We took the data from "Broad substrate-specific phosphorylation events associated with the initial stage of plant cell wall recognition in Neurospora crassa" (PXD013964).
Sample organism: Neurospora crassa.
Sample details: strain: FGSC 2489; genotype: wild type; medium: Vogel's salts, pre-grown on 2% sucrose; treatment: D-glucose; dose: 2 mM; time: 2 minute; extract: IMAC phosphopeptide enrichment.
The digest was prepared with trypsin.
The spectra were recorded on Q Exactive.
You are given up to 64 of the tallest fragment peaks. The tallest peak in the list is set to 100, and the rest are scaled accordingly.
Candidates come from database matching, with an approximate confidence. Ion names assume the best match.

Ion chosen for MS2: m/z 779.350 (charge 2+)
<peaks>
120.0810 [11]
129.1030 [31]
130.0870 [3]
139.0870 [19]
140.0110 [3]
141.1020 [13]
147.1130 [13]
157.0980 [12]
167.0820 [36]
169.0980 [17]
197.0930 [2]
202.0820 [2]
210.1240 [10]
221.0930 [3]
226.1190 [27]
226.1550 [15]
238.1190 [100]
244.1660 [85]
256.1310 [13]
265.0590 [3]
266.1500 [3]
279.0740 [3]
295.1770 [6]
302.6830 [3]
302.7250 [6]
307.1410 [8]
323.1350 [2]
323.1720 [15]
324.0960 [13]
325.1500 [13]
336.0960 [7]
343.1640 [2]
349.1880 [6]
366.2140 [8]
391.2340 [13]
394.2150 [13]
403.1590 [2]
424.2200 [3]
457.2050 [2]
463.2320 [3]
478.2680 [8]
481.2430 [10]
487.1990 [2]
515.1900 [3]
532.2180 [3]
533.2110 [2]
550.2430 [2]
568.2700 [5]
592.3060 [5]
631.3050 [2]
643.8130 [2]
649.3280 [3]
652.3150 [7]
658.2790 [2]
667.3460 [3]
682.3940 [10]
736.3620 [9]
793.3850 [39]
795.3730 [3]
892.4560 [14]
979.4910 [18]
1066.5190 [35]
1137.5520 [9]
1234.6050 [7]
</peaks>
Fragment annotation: y1+ +K = 147.1130 | y2+ +P = 244.1660 | y3+ +F = 391.2340 | y4+ +S = 478.2680 | y5+ +N = 592.3060 | y7+ +GS = 736.3620 | y8+ +G = 793.3850 | y9+ +V = 892.4560 | y10+ +S = 979.4910 | y11+ +S = 1066.5190 | y12+ +A = 1137.5520 | y13+ +P = 1234.6050 | b2+ +GV = 157.0980 | b3+ +S(ph) = 324.0960 | y1-NH3+ = 130.0870 | y2-H2O+ = 226.1550 | y14-H3PO4++ = 652.3150 | b2-H2O+ = 139.0870 | b3-H3PO4+ = 226.1190 | b4-H3PO4+ = 323.1720 | b5-H3PO4+ = 394.2150 | b6-H3PO4+ = 481.2430 | b7-H3PO4+ = 568.2700 | b8-H3PO4+ = 667.3460 | a2+ = 129.1030 | int PA-CO = 141.1020 | int PA = 169.0980 | int SN = 202.0820 | int PAS-H2O = 238.1190 | int PAS = 256.1310 | int S(ph)P = 265.0590 | int S(ph)PA = 336.0960 | int PASS = 343.1640 | Imm-F = 120.0810
Hits:
- GVS(ph)PASSVGGSNSFPK | 0.99
PTMs: phosphorylation on S3
Chemical formula: C63H101N18O26P
Theoretical neutral mass: 1556.6872 Da
Matched intensity: 79%
Backbone bonds with an ion: 13 of 15
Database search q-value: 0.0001
Source protein: Tetratricopeptide repeat protein 1 (NCU00095, Q7RYN3)
Protein positions: 15-30
Species: Neurospora crassa
Residues whose order the peaks leave open: G1-V2, G10-S11